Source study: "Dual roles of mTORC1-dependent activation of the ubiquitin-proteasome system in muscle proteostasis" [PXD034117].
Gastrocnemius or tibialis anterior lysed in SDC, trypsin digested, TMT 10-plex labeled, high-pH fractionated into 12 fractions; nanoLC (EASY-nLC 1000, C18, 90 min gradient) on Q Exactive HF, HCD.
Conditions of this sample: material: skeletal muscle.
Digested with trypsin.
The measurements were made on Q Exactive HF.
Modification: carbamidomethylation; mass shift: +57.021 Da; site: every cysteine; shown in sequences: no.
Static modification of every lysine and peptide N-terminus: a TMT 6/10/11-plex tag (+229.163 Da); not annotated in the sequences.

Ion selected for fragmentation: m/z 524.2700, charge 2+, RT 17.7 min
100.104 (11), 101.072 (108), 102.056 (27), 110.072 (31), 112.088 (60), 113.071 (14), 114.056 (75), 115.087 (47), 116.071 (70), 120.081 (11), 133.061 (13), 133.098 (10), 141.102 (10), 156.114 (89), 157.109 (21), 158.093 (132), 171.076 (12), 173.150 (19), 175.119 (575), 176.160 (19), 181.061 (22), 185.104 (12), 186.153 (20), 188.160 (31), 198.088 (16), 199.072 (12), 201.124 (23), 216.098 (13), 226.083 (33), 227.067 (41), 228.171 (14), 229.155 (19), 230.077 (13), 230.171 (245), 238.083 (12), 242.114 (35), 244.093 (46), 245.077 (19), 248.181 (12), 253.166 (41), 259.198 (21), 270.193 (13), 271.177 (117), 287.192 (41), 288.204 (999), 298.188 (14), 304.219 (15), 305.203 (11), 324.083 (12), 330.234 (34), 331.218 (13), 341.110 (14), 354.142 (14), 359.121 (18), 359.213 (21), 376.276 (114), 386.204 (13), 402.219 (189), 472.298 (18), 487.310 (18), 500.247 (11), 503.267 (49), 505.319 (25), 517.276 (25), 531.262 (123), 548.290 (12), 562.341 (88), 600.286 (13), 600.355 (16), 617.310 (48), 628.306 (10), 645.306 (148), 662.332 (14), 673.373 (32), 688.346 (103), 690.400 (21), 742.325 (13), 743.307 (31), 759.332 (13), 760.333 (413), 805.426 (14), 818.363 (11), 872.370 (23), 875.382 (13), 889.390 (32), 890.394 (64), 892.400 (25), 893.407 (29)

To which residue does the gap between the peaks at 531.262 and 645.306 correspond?
The interval measures 114.044 and matches asparagine (N), residue mass 114.043.

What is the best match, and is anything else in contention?
* GDENDIR | 0.99

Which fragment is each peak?
288.204 is y2 | 175.119 is y1 | 760.333 is b5 | 230.171 is whole tag | 402.219 is b2 | 645.306 is b4 | 158.093 is y1-NH3 | 531.262 is b3 | 271.177 is y2-NH3 | 112.088 is imm R-NH3 | 503.267 is a3 | 617.310 is a4 | 244.093 is internal-EN | 227.067 is internal-DE-H2O | 287.192 is b1 | 226.083 is internal-EN-H2O | 743.307 is b5-NH3 | 102.056 is imm E | 517.276 is y4 | 259.198 is a1 | 157.109 is y1-H2O | 245.077 is internal-DE | 359.121 is internal-DEN | 341.110 is internal-DEN-H2O | 216.098 is internal-EN-CO | 270.193 is y2-H2O | 230.077 is internal-ND | 386.204 is y3-NH3 | 742.325 is b5-H2O | 500.247 is y4-NH3 | 628.306 is y5-H2O

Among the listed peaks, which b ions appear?
b1, b2, b3, b4 and b5.

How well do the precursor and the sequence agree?
Theory gives m/z 524.2670; the error is then +5.6 ppm.